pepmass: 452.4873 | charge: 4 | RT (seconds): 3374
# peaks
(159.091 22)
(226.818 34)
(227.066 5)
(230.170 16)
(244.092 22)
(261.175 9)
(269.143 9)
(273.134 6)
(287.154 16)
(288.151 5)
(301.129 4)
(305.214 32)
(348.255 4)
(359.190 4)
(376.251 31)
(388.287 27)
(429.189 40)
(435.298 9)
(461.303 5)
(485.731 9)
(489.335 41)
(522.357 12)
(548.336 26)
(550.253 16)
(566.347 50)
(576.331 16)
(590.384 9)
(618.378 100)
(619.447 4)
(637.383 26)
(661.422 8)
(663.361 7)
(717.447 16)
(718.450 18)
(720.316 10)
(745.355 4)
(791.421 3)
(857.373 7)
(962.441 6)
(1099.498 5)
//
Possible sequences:
1) HYGRPMDIEWAK(tmtpro) [0.80]
Fragment ions:
- immonium W, 159.091
- a2, 273.134
- b2, 301.129
- intact tag, 305.214
- b7(2+), 429.189
- b8(2+), 485.731
- y2, 522.357
- b9(2+), 550.253
- b7, 857.373
- b9, 1099.498

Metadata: Enzyme: trypsin. Acquisition was done on Orbitrap Fusion Lumos.